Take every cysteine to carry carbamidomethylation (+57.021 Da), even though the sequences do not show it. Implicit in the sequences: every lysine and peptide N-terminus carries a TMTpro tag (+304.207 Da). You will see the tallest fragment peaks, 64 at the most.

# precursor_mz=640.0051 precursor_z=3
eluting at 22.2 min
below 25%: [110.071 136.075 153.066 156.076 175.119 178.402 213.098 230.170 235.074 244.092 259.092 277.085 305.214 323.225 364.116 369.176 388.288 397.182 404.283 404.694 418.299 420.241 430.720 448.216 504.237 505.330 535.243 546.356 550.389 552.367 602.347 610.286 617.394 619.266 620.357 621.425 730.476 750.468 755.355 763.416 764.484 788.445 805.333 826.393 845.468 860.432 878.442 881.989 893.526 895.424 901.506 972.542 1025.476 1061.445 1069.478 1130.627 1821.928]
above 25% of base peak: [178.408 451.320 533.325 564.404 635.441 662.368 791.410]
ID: DLEESM(ox)EEALK - 0.99
PTMs: oxidation on M6; Calculated mass: 1916.9898 Da; Error: +1.9 ppm; Explained intensity: 46%; Protein: AT-rich interactive domain-containing protein 4A (ARID4A, P29374); Residues: 423-433; Protein's organism: Homo sapiens
Fragment assignments: 451.320 -> y1 | 564.404 -> y2 | 635.441 -> y3 | 764.484 -> y4 | 893.526 -> y5 | 420.241 -> b1 | 533.325 -> b2 | 662.368 -> b3 | 791.410 -> b4 | 878.442 -> b5 | 1025.476 -> b6 | 860.432 -> b5-H2O | 505.330 -> a2 | 763.416 -> a4 | 235.074 -> int(SM(ox)) | 259.092 -> int(EE) | 277.085 -> int(M(ox)E) | 364.116 -> int(ESM(ox)) | 305.214 -> cleaved tag

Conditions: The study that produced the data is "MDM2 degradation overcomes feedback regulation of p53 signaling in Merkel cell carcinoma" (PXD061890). The sample material stems from Homo sapiens. The digestion used trypsin. Spectra were acquired by HCD fragmentation; the instrument was Orbitrap Fusion Lumos.